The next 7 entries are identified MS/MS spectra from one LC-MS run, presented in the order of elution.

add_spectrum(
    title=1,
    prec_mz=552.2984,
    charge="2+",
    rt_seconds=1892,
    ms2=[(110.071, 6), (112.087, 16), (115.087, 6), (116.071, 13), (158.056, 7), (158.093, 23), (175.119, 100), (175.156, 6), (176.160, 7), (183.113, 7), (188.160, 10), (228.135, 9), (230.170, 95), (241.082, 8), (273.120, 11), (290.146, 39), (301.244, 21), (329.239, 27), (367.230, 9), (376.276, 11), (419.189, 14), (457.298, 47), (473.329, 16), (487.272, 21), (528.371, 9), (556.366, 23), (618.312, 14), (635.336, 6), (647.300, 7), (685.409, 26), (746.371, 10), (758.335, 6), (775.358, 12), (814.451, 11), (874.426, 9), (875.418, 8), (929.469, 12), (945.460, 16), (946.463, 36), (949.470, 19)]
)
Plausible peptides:
  [TMT6plex]-VQVEEDR: 99%
PTMs: a TMT 6/10/11-plex tag on the N-terminus
Calculated monoisotopic mass: 1102.5821 Da
Residues whose order the peaks leave open: none
Marked peaks: imm. R-NH3 at 112.087 | y1-NH3 at 158.093 | y1 at 175.119 | int(QV) at 228.135 | whole tag at 230.170 | y2-NH3 at 273.120 | y2 at 290.146 | a1 at 301.244 | b1 at 329.239 | y3 at 419.189 | b2 at 457.298 | a3 at 528.371 | b3 at 556.366 | y5 at 647.300 | b4 at 685.409 | y6-NH3 at 758.335 | y6 at 775.358 | b5 at 814.451

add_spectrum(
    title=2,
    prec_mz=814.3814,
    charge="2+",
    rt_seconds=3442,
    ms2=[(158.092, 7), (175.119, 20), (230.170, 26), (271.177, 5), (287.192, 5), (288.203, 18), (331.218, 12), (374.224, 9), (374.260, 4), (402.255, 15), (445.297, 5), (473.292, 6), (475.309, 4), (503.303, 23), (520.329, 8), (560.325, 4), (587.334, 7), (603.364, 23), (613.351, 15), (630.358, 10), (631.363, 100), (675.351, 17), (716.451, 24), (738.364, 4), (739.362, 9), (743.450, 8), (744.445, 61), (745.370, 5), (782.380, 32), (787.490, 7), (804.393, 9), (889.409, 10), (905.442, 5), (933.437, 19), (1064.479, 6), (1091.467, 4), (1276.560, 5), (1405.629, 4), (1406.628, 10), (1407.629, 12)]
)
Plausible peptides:
  [TMT6plex]-GSVSDEEMM[Oxidation]ELR: 85%
  [TMT6plex]-GSVSDEEM[Oxidation]MELR: 10%
The peaks do not settle the modification site.
PTMs: a TMT 6/10/11-plex tag on the N-terminus and oxidation on M9
Calculated monoisotopic mass: 1626.7432 Da
Residues whose order the peaks leave open: M9-E10
Marked peaks for the leading candidate: y1-NH3 at 158.092 | y1 at 175.119 | whole tag at 230.170 | y2-NH3 at 271.177 | b1 at 287.192 | y2 at 288.203 | b2 at 374.224 | a3 at 445.297 | b3 at 473.292 | b4 at 560.325 | b5 at 675.351 | prec-CH4SO^2+ at 782.380 | b6 at 804.393 | y7-CH4SO at 889.409 | a7 at 905.442 | b7 at 933.437 | b8 at 1064.479 | y9-CH4SO at 1091.467 | b10-CH4SO at 1276.560

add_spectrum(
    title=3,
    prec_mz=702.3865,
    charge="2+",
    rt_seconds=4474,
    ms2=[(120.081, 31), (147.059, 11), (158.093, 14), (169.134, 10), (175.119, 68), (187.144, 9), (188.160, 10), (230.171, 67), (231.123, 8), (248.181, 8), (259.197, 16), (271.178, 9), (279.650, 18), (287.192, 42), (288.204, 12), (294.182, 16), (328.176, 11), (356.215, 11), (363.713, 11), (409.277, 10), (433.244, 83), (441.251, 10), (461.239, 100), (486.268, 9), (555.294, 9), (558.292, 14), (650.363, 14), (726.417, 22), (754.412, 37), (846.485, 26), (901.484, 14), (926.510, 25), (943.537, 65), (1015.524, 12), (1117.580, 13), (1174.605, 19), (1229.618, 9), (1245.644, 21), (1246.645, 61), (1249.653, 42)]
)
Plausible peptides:
  [+229.1629]-GC[+71.0371]PPVFNTLR: 90%
Marked peaks: imm. F at 120.081 | y1-NH3 at 158.093 | y1 at 175.119 | whole tag at 230.171 | a1 at 259.197 | y2-NH3 at 271.178 | b1 at 287.192 | y2 at 288.204 | int(PPV) at 294.182 | a2 at 433.244 | int(PPVF) at 441.251 | b2 at 461.239 | y4-NH3 at 486.268 | int(PPVFN) at 555.294 | b3 at 558.292 | y5 at 650.363 | a5 at 726.417 | b5 at 754.412 | y7 at 846.485 | b6 at 901.484 | y8-NH3 at 926.510 | y8 at 943.537 | b7 at 1015.524 | y9 at 1117.580

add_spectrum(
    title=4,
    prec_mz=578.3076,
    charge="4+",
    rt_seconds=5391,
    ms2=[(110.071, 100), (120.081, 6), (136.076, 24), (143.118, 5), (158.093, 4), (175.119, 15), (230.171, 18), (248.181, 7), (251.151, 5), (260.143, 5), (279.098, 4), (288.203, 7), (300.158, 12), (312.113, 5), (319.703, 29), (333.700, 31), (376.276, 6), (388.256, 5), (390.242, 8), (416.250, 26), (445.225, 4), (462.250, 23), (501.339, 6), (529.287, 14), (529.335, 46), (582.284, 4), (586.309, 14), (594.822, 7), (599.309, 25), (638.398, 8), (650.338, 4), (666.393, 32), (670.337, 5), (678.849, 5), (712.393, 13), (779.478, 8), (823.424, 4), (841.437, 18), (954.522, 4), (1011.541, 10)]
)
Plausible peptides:
  [+229.1629]-WLHIYDNQGIELHC[+71.0371]IR: 90%
Marked peaks: imm. H at 110.071 | imm. Y at 136.076 | y1-NH3 at 158.093 | y1 at 175.119 | whole tag at 230.171 | int(LH) at 251.151 | int(YD) at 279.098 | y2 at 288.203 | y4^2+ at 300.158 | int(HC[+71.0371]) at 312.113 | b3^2+ at 333.700 | a1 at 388.256 | b4^2+ at 390.242 | b1 at 416.250 | y3-NH3 at 445.225 | y3 at 462.250 | a2 at 501.339 | b6^2+ at 529.287 | b2 at 529.335 | y4-NH3 at 582.284 | b7^2+ at 586.309 | y4 at 599.309 | a3 at 638.398 | b8^2+ at 650.338 | b3 at 666.393 | b9-NH3^2+ at 670.337 | b9^2+ at 678.849 | y5 at 712.393 | b4 at 779.478 | y6-H2O at 823.424 | y6 at 841.437 | y7 at 954.522 | y8 at 1011.541

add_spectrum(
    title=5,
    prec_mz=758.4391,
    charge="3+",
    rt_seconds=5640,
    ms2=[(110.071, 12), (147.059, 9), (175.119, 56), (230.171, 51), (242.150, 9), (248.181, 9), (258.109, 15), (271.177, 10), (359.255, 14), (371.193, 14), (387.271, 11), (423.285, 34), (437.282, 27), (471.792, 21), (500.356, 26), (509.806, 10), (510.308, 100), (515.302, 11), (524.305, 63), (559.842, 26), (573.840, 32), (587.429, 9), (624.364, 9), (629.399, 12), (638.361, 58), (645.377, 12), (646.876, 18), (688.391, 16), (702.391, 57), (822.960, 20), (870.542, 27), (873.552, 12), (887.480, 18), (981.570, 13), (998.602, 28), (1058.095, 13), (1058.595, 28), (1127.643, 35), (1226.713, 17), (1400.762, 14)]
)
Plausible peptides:
  [+229.1629]-K[+229.1629]GTQC[+71.0371]VEQIQELVLR: 90%
Marked peaks: y1 at 175.119 | whole tag at 230.171 | int(QI) at 242.150 | int(EQ) at 258.109 | y2-NH3 at 271.177 | int(EQI) at 371.193 | y3 at 387.271 | b4^2+ at 437.282 | y4 at 500.356 | b5-H2O^2+ at 515.302 | b5^2+ at 524.305 | b6^2+ at 573.840 | b1 at 587.429 | y5 at 629.399 | b7^2+ at 638.361 | b8^2+ at 702.391 | b10^2+ at 822.960 | y7 at 870.542 | b4 at 873.552 | b11^2+ at 887.480 | y8-NH3 at 981.570 | y8 at 998.602 | y9 at 1127.643 | y10 at 1226.713 | y11 at 1400.762

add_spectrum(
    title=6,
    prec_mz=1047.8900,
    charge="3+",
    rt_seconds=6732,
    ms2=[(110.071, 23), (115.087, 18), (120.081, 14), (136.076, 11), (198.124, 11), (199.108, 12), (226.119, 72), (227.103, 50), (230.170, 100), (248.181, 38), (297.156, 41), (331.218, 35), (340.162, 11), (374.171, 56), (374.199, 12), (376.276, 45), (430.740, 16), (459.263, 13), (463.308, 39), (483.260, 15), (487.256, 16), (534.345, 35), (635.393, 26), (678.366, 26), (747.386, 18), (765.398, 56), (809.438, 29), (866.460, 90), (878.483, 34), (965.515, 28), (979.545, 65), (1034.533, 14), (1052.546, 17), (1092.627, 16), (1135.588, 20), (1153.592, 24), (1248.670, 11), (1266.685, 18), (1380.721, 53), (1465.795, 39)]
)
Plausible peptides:
  [+229.1629]-TPSYSISSTLNPQAPEFILGC[+71.0371]TASK[+229.1629]: 90%
Marked peaks: imm. F at 120.081 | imm. Y at 136.076 | int(PQ-CO) at 198.124 | int(PE-CO) at 199.108 | int(PQ) at 226.119 | int(PE) at 227.103 | whole tag at 230.170 | int(PQA) at 297.156 | b1 at 331.218 | int(NPQ) at 340.162 | int(PEF) at 374.171 | y1 at 376.276 | y2 at 463.308 | int(PEFI) at 487.256 | y3 at 534.345 | y4 at 635.393 | b4 at 678.366 | b5-H2O at 747.386 | b5 at 765.398 | y5 at 809.438 | y6 at 866.460 | b6 at 878.483 | b7 at 965.515 | y7 at 979.545 | b8-H2O at 1034.533 | b8 at 1052.546 | y8 at 1092.627 | b9-H2O at 1135.588 | b9 at 1153.592 | b10-H2O at 1248.670 | b10 at 1266.685 | b11 at 1380.721 | y11 at 1465.795

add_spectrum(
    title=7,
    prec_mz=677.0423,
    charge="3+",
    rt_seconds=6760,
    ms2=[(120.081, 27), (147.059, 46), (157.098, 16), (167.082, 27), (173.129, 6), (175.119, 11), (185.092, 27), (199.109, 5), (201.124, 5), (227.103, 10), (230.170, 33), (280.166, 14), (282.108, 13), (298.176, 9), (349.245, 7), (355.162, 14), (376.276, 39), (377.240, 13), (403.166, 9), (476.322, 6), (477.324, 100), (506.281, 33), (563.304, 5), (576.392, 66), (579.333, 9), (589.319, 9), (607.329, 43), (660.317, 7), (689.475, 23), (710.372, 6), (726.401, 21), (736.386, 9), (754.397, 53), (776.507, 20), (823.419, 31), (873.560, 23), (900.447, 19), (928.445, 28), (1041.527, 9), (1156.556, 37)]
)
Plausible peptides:
  [+229.1629]-FETFC[+71.0371]LDPSLVTK[+229.1629]: 90%
Marked peaks: imm. F at 120.081 | int(PS-CO) at 157.098 | int(PS-H2O) at 167.082 | int(SL-CO) at 173.129 | int(PS) at 185.092 | int(SL) at 201.124 | whole tag at 230.170 | int(PSL-H2O) at 280.166 | int(PSL) at 298.176 | a1 at 349.245 | y1 at 376.276 | b1 at 377.240 | int(C[+71.0371]LD) at 403.166 | y2 at 477.324 | b2 at 506.281 | y3 at 576.392 | a3 at 579.333 | b3-H2O at 589.319 | b3 at 607.329 | y4 at 689.475 | a4 at 726.401 | b4-H2O at 736.386 | b4 at 754.397 | y5 at 776.507 | y6 at 873.560 | a5 at 900.447 | b5 at 928.445 | b6 at 1041.527 | b7 at 1156.556

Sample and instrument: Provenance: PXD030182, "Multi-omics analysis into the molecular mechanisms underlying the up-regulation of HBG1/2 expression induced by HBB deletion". The sample was sourced from Homo sapiens. Digested with trypsin. Fragmentation was carried out by HCD, with LTQ Orbitrap as the instrument.